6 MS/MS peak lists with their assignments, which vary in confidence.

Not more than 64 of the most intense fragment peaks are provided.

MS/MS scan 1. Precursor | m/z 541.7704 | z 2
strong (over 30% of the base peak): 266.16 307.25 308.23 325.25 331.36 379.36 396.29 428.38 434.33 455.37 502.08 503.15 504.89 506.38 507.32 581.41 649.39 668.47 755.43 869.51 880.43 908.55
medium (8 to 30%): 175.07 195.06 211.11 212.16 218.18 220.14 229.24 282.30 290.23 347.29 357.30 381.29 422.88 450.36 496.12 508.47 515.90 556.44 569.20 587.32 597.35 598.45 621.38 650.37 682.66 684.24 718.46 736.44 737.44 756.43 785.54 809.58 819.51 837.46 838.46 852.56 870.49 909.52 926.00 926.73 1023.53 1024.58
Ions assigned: 175.07 -> y1 +R | 347.29 -> y3 +TA | 434.33 -> y4 +S | 581.41 -> y5 +F | 668.47 -> y6 +S | 755.43 -> y7 +S | 869.51 -> y8 +N | 649.39 -> b5 | 325.25 -> b5^2 | 736.44 -> b6 +S | 837.46 -> b7 +T | 908.55 -> b8 +A | 229.24 -> y2-NH3 | 718.46 -> b6-H2O | 819.51 -> b7-H2O | 621.38 -> a5 | 756.43 -> y7 M+1 | 838.46 -> b7 M+1 | 870.49 -> y8 M+1 | 909.52 -> b8 M+1
Interpretation: [+57.0215]-RNSSFSTAR - 0.70; or other - 0.30

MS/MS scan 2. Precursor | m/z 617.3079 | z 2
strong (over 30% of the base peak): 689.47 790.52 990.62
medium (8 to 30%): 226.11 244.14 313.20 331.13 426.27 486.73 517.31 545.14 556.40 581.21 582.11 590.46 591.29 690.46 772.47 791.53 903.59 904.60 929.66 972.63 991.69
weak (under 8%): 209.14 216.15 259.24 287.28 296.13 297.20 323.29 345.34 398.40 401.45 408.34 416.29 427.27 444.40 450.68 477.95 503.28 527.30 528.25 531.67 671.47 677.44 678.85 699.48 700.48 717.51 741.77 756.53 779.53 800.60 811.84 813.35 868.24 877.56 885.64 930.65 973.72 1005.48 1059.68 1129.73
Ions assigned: 517.31 -> y4 | 689.47 -> y6 +AT | 790.52 -> y7 +T | 903.59 -> y8 +L | 990.62 -> y9 +S | 244.14 -> b2 +NE | 331.13 -> b3 +S | 444.40 -> b4 +L | 717.51 -> b7 +TAT | 1059.68 -> b10 +D[+57.0215]GL | 671.47 -> y6-H2O | 772.47 -> y7-H2O | 972.63 -> y9-H2O | 226.11 -> b2-H2O | 313.20 -> b3-H2O | 426.27 -> b4-H2O | 527.30 -> b5-H2O | 699.48 -> b7-H2O | 216.15 -> a2 | 416.29 -> a4 | 690.46 -> y6 M+1 | 791.53 -> y7 M+1 | 904.60 -> y8 M+1 | 973.72 -> y9-H2O M+1 | 991.69 -> y9 M+1
Interpretation: NESLTATD[+57.0215]GLR - 0.75; or other - 0.25

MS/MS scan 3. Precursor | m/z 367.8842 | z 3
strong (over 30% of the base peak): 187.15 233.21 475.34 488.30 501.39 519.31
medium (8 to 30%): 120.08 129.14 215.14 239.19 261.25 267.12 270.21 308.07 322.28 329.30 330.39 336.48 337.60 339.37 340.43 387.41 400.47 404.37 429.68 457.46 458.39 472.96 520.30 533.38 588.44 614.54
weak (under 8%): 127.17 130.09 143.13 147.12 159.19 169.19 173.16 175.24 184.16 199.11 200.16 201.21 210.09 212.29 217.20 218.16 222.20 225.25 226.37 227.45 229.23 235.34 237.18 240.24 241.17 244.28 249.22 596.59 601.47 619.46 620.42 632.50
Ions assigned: 147.12 -> y1 +K | 244.28 -> y2 +P | 400.47 -> y3 +R | 501.39 -> y4 +T | 614.54 -> y5 +L | 308.07 -> y5^2 | 199.11 -> b1 +[+42.0106]-R | 387.41 -> b3 +TS | 488.30 -> b4 +T | 601.47 -> b5 +L | 429.68 -> b7^2 +TR | 129.14 -> y1-H2O
Interpretation: [+42.0106]-RTSTLTRPK - 0.70; or other - 0.30

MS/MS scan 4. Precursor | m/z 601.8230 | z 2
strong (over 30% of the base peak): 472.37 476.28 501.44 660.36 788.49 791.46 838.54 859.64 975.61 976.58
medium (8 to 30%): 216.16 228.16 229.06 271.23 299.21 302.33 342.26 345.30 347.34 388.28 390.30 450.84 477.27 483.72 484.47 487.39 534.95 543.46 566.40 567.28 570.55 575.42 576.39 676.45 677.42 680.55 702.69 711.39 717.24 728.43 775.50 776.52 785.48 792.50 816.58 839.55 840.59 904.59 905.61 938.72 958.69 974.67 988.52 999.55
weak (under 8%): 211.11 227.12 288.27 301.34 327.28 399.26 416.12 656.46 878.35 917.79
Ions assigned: 476.28 -> y4 | 575.42 -> y5 +V | 288.27 -> y5^2 | 676.45 -> y6 +T | 791.46 -> y7 +N[+0.9840] | 904.59 -> y8 +L | 975.61 -> y9 +A | 228.16 -> b2 +VQ | 299.21 -> b3 +A | 216.16 -> y2-H2O | 211.11 -> b2-NH3 | 271.23 -> a3 | 477.27 -> y4 M+1 | 792.50 -> y7 M+1 | 905.61 -> y8 M+1 | 976.58 -> y9 M+1
Interpretation: VQALN[+0.9840]TVNQSK - 0.45; or VQALNTVN[+0.9840]QSK - 0.30; or VQALNTVNQ[+0.9840]SK - 0.20
Same sequence; the site is what is uncertain.

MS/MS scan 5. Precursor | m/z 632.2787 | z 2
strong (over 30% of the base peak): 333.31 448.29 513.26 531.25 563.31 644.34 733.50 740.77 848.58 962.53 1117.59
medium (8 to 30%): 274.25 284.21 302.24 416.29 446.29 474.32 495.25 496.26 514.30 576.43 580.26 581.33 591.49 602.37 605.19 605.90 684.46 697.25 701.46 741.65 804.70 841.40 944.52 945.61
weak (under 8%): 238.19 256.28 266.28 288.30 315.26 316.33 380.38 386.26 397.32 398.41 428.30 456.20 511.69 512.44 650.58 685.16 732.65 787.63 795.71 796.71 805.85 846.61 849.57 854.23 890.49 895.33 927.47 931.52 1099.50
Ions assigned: 333.31 -> y2 +WK | 448.29 -> y3 +D | 563.31 -> y4 +D | 733.50 -> y6 +IG | 848.58 -> y7 +D | 962.53 -> y8 +N | 302.24 -> b3 +[+27.9949]-SSV | 416.29 -> b4 +N | 644.34 -> b6 +DI | 701.46 -> b7 +G | 931.52 -> b9 +DD | 1117.59 -> b10 +W | 315.26 -> y2-H2O | 316.33 -> y2-NH3 | 602.37 -> y5-H2O | 944.52 -> y8-H2O | 284.21 -> b3-H2O | 398.41 -> b4-H2O | 513.26 -> b5-H2O | 684.46 -> b7-NH3 | 1099.50 -> b10-H2O | 274.25 -> a3 | 531.25 -> b5 or y9^2 | 849.57 -> y7 M+1
Interpretation: [+27.9949]-SSVNDIGDDWK - 0.80; or other - 0.20

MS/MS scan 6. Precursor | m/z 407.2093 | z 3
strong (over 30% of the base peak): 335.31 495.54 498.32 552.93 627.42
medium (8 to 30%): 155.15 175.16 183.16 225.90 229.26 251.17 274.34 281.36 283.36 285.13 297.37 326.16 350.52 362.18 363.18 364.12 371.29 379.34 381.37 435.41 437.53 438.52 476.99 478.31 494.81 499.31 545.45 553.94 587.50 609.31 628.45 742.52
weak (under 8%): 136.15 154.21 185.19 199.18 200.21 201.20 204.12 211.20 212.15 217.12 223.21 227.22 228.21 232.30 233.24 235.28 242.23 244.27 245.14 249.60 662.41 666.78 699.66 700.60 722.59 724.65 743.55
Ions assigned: 175.16 -> y1 +R | 335.31 -> y2 +C[+57.0215] | 498.32 -> y3 +Y | 627.42 -> y4 +E | 742.52 -> y5 +D | 476.99 -> y7^2 +PI | 297.37 -> b5^2 | 722.59 -> b6 +E | 362.18 -> b6^2 | 136.15 -> imm Y | 499.31 -> y3 M+1 | 628.45 -> y4 M+1 | 743.55 -> y5 M+1
Interpretation: [+26.0157]-LKPIDEYC[+57.0215]R - 0.85; or other - 0.15
Monoisotopic mass: 1218.6067 Da

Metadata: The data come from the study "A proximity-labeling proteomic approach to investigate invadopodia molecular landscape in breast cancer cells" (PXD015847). The sample was taken from Homo sapiens. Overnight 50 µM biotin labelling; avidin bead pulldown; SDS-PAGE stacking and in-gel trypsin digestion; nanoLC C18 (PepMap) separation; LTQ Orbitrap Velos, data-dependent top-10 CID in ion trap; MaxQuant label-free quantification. The protease here was trypsin. For these measurements the instrument was LTQ Orbitrap Velos. Low-resolution MS/MS; allow 0.5 m/z on fragment masses.